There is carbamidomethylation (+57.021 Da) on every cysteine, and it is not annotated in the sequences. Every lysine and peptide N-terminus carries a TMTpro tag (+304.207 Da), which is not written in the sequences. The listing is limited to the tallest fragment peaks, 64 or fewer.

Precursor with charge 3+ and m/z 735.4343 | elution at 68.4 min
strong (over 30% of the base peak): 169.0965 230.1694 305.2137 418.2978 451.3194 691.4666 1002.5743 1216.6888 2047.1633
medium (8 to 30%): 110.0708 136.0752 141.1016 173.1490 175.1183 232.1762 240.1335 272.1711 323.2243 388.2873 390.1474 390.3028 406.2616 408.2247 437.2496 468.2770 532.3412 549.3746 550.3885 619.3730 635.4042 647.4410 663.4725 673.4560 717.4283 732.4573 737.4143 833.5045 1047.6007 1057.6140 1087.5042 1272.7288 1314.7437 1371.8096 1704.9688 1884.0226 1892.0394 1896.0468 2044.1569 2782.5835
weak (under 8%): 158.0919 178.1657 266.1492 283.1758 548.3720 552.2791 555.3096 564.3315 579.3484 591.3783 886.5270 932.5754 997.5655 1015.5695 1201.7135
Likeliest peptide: INSITVDNCKK
Estimated probability: 0.99
Chemical formula: C77[13C]21H169N19[15N]6O28S; Theoretical neutral mass: 2203.2816 Da; Mass error: -0.3 ppm; Intensity explained: 30%; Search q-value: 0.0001; Protein's organism: Mus musculus; Precursor neutral mass: 2203.281 Da
Interpreted peaks: 305.2137 whole tag | 390.3028 a1 | 418.2978 b1 | 451.3194 y1 | 532.3412 b2 | 579.3484 y4(2+) | 591.3783 a3 | 619.3730 b3 | 732.4573 b4 | 833.5045 b5 | 932.5754 b6 | 1047.6007 b7 | 1272.7288 y5

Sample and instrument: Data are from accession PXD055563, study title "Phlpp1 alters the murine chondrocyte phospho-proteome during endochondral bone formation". Species sampled: Mus musculus. Sample details: material: chondrocytes; extract: total protein (unenriched); fraction: 04. The protein sample was treated with trypsin for digestion. Instrument of acquisition: Orbitrap Fusion Lumos.